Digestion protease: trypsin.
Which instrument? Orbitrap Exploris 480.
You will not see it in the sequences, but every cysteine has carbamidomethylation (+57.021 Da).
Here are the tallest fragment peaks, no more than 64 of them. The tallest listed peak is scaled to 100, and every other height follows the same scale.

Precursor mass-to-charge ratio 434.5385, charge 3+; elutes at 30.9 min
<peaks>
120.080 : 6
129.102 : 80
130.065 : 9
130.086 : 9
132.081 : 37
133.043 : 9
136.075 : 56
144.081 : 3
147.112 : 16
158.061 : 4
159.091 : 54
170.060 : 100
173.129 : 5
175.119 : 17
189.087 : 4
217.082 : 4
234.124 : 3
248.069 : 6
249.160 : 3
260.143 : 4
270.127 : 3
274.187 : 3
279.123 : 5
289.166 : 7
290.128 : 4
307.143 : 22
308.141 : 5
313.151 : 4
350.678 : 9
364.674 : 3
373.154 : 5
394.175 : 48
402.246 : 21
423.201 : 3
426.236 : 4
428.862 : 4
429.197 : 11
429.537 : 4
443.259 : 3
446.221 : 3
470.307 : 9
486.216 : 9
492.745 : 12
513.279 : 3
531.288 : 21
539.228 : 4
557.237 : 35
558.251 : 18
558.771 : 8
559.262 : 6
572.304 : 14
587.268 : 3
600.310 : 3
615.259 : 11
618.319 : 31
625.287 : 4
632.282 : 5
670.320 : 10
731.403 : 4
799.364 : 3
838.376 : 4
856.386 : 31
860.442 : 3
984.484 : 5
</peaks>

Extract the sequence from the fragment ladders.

The precursor's neutral mass is 1300.594 Da, given m/z 434.5385 and charge 3+.

y series, reading in from the C-terminus, initial value water plus a proton (19.018):
y1 147.112: +128.094 = K
y2 307.143: +160.031 = C(+57.02)
y3 394.175: +87.032 = S
y4 557.237: +163.062 = Y
y5 670.320: +113.083 = L/I
y6 799.364: +129.044 = E
y7 856.386: +57.022 = G
y8 984.484: +128.098 = K
From the last y ion to the whole peptide (MH+): 317.12 = tentatively M + W, order unknown

b ladder (N-terminus first), start = proton (1.007):
b ion 446.221: +445.214 = a stretch that the mass alone does not identify
b ion 632.282: +186.061 = tentatively W, or A + D, or E + G, order unknown

So far the sequence reads [317.12]KGELYSCK, with masses in place of the unread parts. L = Leu or Ile.

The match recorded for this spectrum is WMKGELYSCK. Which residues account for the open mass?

WM accounts for the 317.12 gap (calc. 317.120).
The whole peptide comes to 1300.594 Da, against 1300.594 measured.

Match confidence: very strong
Assigned peaks: y1 at 147.112; y2 at 307.143; y3 at 394.175; y4 at 557.237; y4 2+ at 279.123; y5 at 670.320; y6 at 799.364; y7 at 856.386; y8 at 984.484; y8 2+ at 492.745; b3 at 446.221; b5 at 632.282; y1-H2O at 129.102; y1-NH3 at 130.086; y4-H2O at 539.228; y7-H2O at 838.376; b3-NH3 at 429.197; b4-NH3 at 486.216; b5-NH3 at 615.259; b6-NH3 2+ at 364.674; a2 at 290.128; precursor-NH3 3+ at 428.862; int SC at 248.069; int MK at 260.143; immonium C(cam) at 133.043; immonium Y at 136.075; immonium W at 159.091
Likely co-fragmented peptide: NSKIEISELNR (3+, m/z 434.90): y1 at 175.119; y3 at 402.246; b4 at 443.259; y4 at 531.288; b5 at 572.304; y5 at 618.319; y6 at 731.403; y7 at 860.442